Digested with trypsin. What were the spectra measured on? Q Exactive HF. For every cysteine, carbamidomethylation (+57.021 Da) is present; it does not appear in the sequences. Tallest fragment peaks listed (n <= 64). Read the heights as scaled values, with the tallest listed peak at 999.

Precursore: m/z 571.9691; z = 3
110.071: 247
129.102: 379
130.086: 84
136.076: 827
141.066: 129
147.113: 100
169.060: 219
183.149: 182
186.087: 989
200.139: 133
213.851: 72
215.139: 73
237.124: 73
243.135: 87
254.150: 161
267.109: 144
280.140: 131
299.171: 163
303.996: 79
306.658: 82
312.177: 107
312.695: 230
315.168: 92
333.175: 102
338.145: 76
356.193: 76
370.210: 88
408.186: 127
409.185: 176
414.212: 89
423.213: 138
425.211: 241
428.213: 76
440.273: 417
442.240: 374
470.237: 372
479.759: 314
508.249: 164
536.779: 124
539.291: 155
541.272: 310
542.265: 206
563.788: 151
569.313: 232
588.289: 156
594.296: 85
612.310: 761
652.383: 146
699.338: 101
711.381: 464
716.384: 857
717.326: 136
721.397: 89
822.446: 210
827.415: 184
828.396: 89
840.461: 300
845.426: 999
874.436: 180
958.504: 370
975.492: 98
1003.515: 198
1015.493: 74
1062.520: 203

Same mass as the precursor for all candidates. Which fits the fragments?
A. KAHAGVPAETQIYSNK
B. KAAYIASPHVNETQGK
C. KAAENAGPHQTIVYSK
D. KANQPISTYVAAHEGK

Chosen: D (KANQPISTYVAAHEGK).

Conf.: 0.99
Fragment ions:
110.071	H immonium
129.102	y1-H2O
130.086	y1-NH3
136.076	Y immonium
147.113	y1
186.087	AN internal
200.139	b2
267.109	HE internal
280.140	AAH internal
306.658	y6²⁺
315.168	y3-H2O
333.175	y3
338.145	AHE internal
356.193	y7²⁺
370.210	b7²⁺
409.185	AAHE internal
425.211	b4-NH3
442.240	b4
470.237	y4
539.291	b5
541.272	y5
594.296	y6-H2O
612.310	y6
652.383	b6
711.381	y7
721.397	b7-H2O
822.446	b8-H2O
840.461	b8
874.436	y8
975.492	y9
1003.515	b9
1062.520	y10